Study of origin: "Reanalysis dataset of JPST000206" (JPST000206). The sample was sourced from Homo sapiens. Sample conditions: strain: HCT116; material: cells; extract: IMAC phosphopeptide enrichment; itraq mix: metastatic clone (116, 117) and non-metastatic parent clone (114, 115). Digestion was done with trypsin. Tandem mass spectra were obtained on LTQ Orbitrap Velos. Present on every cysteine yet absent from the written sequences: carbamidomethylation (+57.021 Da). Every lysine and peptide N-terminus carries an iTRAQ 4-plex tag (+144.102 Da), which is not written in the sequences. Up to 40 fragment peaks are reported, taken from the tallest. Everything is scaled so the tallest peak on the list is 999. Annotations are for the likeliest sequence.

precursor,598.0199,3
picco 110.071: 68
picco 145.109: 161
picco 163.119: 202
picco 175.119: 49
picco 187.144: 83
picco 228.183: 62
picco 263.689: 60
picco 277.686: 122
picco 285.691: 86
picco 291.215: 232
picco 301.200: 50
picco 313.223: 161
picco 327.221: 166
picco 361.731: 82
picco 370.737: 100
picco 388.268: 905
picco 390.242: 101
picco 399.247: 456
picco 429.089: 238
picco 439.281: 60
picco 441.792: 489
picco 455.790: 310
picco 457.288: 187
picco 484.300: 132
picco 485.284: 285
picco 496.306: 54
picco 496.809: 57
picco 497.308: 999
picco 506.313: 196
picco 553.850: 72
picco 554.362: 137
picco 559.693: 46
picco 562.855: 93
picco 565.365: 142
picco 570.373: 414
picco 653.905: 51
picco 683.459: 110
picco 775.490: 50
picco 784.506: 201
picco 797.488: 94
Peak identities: 291.22 [y1 +K], 388.27 [y2 +P], 554.36 [b2 +KH], 277.69 [b2 2+], 327.22 [b3 2+ +V], 370.74 [b4 2+ +S], 797.49 [b5 +G], 399.25 [b5 2+], 455.79 [b6 2+ +I], 506.31 [b7 2+ +T], 562.86 [b8 2+ +L], 457.29 [y3-H3PO4], 570.37 [y4-H3PO4], 285.69 [y4-H3PO4 2+], 683.46 [y5-H3PO4], 784.51 [y6-H3PO4], 361.73 [b4-H2O 2+], 390.24 [b5-H2O 2+], 497.31 [b7-H2O 2+], 553.85 [b8-H2O 2+], 653.91 [b10-H3PO4 2+], 565.37 [precursor-H3PO4 3+], 110.07 [imm. H], 145.11 [intact tag]
ID: KHVSGITLLS[+79.9663]PK (99%)
PTMs: phosphorylation on S10
Precursor mass error: -0.3 ppm
Matched intensity: 73%
Cleavages seen: 9 of 11
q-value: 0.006
Protein match: Cilia- and flagella-associated protein 97 (CFAP97, Q9P2B7)
Location: 209-220
Protein's organism: Homo sapiens
Neutral mass: 1791.038 Da